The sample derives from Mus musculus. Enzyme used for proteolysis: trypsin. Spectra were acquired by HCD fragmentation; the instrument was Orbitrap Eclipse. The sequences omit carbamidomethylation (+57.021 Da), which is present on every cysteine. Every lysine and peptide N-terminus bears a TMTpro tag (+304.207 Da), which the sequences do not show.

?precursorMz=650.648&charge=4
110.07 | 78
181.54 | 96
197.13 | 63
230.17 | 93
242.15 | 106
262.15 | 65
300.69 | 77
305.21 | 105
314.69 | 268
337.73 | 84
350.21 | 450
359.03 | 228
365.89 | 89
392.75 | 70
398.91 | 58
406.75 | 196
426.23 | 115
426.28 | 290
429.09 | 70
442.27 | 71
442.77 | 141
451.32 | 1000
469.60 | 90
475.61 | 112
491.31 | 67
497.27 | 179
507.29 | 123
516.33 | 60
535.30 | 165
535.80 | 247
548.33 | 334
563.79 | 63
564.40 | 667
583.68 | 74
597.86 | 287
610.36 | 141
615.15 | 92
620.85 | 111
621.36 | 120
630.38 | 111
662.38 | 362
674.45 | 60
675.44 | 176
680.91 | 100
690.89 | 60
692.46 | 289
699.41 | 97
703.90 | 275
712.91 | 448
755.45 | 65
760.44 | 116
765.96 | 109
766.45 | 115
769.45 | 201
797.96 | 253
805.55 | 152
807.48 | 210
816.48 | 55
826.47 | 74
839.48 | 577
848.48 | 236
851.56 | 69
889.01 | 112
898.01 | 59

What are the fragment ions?
y1 451.32, y2 564.40, b10-H2O²⁺ 839.48, b7²⁺ 712.91, b6²⁺ 662.38, b4²⁺ 548.33, b2²⁺ 426.28, y3 692.46, b5²⁺ 597.86, b7-H2O²⁺ 703.90, b9²⁺ 797.96, b10²⁺ 848.48, b8²⁺ 769.45, y3-NH3 675.44, y4 805.55, b8-H2O²⁺ 760.44, b11-H2O²⁺ 889.01, internal-LQ 242.15, tag ion 305.21, internal-TVLQ 442.27, b2 851.56, y3-H2O 674.45, b11²⁺ 898.01

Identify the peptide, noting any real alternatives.
1) KNPM[Oxidation]VETLGTVLQLK	0.99

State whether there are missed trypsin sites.
1 left uncut: after K1.

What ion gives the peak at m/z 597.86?
m/z 597.86: b5²⁺, the first 5 residues (KNPMV), charge 2+.

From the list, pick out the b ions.
b2, b4, b5, b6, b7, b8, b9, b10 and b11.

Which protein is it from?
Tyrosine-protein phosphatase non-receptor type 11 (Ptpn11, P35235), residues 199 to 213.